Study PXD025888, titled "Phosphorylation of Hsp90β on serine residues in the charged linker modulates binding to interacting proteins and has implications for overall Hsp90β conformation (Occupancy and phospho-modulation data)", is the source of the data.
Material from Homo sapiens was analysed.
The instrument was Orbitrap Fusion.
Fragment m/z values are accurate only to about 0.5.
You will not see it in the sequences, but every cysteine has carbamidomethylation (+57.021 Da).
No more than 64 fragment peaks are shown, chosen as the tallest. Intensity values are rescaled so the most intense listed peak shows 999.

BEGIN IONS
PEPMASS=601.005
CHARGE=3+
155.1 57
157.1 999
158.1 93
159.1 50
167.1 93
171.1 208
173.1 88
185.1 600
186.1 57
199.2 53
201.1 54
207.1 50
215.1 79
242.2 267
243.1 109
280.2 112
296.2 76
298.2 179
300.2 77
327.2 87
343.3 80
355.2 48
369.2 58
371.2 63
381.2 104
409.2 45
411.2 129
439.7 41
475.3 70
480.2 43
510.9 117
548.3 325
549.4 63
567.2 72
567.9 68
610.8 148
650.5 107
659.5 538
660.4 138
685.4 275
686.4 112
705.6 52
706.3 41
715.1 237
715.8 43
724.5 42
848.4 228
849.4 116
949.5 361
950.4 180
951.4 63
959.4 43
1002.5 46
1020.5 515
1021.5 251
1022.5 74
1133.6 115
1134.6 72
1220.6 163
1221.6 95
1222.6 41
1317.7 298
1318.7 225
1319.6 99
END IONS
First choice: AIGIEPSLATYHHIIR[Label:13C(6)15N(4)] (prob. 99%)
Formula: C76[13C]6H131N19[15N]4O22
Intensity explained: 78%
Protein: Small ribosomal subunit protein mS39 (PTCD3, Q96EY7)
Residues whose order the peaks leave open: A1-G3, I15-R16
Fragment annotation: 298.2 is y2 | 411.2 is y3 | 548.3 is y4 | 685.4 is y5 | 343.3 is y5²⁺ | 848.4 is y6 | 949.5 is y7 | 475.3 is y7²⁺ | 1020.5 is y8 | 510.9 is y8²⁺ | 1133.6 is y9 | 567.2 is y9²⁺ | 1220.6 is y10 | 610.8 is y10²⁺ | 1317.7 is y11 | 659.5 is y11²⁺ | 242.2 is b3 | 355.2 is b4 | 280.2 is y2-H2O | 1002.5 is y8-H2O | 650.5 is y11-H2O²⁺ | 715.1 is y12-H2O²⁺ | 157.1 is a2 | 327.2 is a4 | 167.1 is b2-H2O or y1-H2O | 185.1 is y1 or b2 | 549.4 is y4+i | 686.4 is y5+i | 849.4 is y6+i | 950.4 is y7+i | 1021.5 is y8+i | 1134.6 is y9+i | 1221.6 is y10+i | 1318.7 is y11+i